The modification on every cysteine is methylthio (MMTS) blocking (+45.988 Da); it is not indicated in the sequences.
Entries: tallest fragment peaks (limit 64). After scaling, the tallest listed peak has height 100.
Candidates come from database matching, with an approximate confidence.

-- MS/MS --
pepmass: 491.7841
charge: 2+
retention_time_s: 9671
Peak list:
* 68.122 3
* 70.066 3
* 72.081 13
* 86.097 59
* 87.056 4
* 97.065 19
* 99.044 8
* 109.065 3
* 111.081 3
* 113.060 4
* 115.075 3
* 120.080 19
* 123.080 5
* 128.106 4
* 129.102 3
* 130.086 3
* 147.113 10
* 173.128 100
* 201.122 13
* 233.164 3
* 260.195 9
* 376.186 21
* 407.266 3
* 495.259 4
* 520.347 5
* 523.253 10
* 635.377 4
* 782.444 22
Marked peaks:
| m/z | ion |
|---|---|
| 173.128 | a2+ |
| 86.097 | imm(L/I) |
| 782.444 | y6+ |
| 376.186 | int(IFD) |
| 120.080 | imm(F) |
| 201.122 | b2+ |
| 147.113 | y1+ |
| 523.253 | int(FDLF) |
| 260.195 | y2+ |
| 520.347 | y4+ |
| 635.377 | y5+ |
| 407.266 | y3+ |
| 130.086 | y1-NH3+ |
| 129.102 | y1-H2O+ |
ID: SIFDLFIK
Match probability: 0.99
Calculated mass: 981.5535 Da | Error: +0.1 ppm | Intensity explained: 78% | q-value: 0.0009 | Protein's organism: Saccharomyces cerevisiae

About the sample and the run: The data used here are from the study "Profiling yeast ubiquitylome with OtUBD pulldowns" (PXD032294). Sample source (organism): Saccharomyces cerevisiae. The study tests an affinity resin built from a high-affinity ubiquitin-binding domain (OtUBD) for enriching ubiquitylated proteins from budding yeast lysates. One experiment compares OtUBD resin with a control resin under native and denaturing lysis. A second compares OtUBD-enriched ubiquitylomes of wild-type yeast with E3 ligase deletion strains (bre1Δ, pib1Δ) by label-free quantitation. The proteins had been digested by trypsin. The peptides were measured on Q Exactive.